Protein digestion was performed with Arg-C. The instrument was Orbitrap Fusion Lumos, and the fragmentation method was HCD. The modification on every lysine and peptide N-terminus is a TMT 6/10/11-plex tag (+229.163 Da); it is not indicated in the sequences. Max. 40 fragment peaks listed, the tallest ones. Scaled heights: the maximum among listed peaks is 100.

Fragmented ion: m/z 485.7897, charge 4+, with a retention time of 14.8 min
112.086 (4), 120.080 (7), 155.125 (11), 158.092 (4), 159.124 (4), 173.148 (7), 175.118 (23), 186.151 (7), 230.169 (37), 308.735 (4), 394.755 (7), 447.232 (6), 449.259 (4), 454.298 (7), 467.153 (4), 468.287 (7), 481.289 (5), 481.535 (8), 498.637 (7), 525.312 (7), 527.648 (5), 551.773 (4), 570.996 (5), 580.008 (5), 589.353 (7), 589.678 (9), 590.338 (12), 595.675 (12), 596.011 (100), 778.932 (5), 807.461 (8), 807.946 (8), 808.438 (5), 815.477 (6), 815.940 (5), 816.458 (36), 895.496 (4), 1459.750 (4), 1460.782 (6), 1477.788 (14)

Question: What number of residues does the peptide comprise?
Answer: Peptide length = 12 residues.

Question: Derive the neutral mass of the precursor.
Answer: In daltons, 1939.130, from (m/z − 1.00728) × 4.

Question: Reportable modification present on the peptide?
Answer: Modifications to report: none.

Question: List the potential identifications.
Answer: GKSGFNSKSGQR (prob. 99%)

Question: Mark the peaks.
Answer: 175.118 is y1, 447.232 is y4, 394.755 is b4^2+, 468.287 is b5^2+, 525.312 is b6^2+, 498.637 is b8^3+, 527.648 is b9^3+, 589.353 is b11^3+, 158.092 is y1-NH3, 481.289 is p-H2O^4+, 481.535 is p-NH3^4+, 112.086 is imm. R-NH3, 120.080 is imm. F, 230.169 is cleaved tag

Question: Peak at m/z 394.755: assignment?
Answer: What appears at m/z 394.755 is b4^2+, namely the first 4 residues (GKSG), charge 2+.

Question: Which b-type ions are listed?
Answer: b4, b5, b6, b8, b9 and b11.

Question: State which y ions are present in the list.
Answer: y1 and y4.